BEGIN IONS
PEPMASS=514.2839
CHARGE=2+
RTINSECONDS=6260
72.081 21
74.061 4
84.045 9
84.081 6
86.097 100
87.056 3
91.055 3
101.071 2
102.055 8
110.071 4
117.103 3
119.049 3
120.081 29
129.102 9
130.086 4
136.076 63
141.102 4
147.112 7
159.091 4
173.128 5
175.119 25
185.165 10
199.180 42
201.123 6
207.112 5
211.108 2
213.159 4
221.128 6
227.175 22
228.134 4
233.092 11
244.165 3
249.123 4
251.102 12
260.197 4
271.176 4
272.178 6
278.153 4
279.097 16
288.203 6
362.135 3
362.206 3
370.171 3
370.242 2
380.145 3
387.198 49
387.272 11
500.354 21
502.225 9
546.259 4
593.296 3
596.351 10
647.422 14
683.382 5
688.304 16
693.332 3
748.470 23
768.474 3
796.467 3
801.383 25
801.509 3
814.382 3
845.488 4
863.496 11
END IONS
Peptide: LILWDPDR [0.90]
Mods: none; Elemental formula: C48H74N12O13; Monoisotopic mass: 1026.5498 Da; Error: +3.3 ppm; Matched intensity: 41%; Cleavages seen: 5 of 7; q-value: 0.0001; Taxon: Mus musculus; Order not shown by the fragments: P6-D7
Fragment matches: [(86.10, "L/I immonium"), (387.20, "y3"), (199.18, "a2"), (175.12, "y1"), (801.38, "y6"), (227.18, "b2"), (688.30, "y5"), (502.23, "y4"), (159.09, "W immonium"), (370.17, "y3-NH3")]
Looks chimeric with: YDTFLVIR (2+, m/z 513.78): b2 279.10, y2 288.20, b3 380.15, y3 387.27, y4 500.35, y5 647.42, y6 748.47, y7 863.50

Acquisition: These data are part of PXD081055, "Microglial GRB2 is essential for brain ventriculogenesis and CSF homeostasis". Material from Mus musculus was analysed. Conditions of this sample: material: whole brain; genotype: wild type (Grb2 fl/fl control). Digestion enzyme: trypsin. The spectra come from Q Exactive Plus, and fragmentation was by HCD.